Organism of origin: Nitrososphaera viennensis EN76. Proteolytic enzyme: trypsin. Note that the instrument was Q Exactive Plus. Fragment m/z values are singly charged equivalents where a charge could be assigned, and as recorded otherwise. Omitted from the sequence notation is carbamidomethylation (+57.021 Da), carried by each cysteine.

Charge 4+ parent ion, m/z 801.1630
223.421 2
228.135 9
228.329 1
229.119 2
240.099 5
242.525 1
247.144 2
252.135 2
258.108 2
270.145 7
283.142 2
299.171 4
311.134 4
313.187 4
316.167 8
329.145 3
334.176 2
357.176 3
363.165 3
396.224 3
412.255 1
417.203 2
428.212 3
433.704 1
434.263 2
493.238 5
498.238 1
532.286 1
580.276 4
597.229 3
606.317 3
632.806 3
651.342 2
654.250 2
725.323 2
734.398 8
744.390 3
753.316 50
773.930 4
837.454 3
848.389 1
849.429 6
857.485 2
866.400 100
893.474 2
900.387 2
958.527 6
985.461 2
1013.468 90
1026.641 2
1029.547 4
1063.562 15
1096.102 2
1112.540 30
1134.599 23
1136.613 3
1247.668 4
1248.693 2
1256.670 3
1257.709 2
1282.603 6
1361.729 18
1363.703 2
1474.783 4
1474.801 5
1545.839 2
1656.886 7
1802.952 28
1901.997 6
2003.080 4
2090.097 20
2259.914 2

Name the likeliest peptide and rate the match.
TGEHGDGVIFVSTVEQAINIATLDKGDKSIS
Confidence: 0.99
Alternative assignments: none found

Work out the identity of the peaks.
y4 434.26; y6 606.32; y7 734.40; y8 849.43; y10 1063.56; y10(2+) 532.29; y11 1134.60; y12 1247.67; y13 1361.73; y14 1474.80; y15 1545.84; y16(2+) 837.45; y17 1802.95; y18 1902.00; y19 2003.08; y20 2090.10; b6 597.23; b7 654.25; b8 753.32; b9 866.40; b9(2+) 433.70; b10 1013.47; b11 1112.54; y16-NH3 1656.89; y17-NH3(2+) 893.47; b9-H2O 848.39; b10-H2O(2+) 498.24; b13-H2O 1282.60; a8 725.32; int(IN) 228.14; int(VE) 229.12; int(EQ-H2O) 240.10; int(FV) 247.14; int(EQ) 258.11; int(AIN) 299.17; int(EQA-H2O) 311.13; int(QAI) 313.19; int(FVS-H2O) 316.17; int(EQA) 329.15; int(FVS) 334.18; int(VEQ) 357.18; int(AINI) 412.26; int(VEQA) 428.21

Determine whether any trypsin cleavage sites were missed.
2, C-terminal to K25 and K28.

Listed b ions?
b6, b7, b8, b9, b10 and b11.

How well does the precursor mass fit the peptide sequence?
Using the theoretical m/z of 801.1623, one obtains an error of +0.9 ppm.

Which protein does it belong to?
Nitrogen regulatory protein P-II (glnB, A0A060HHF7), residues 83 to 113.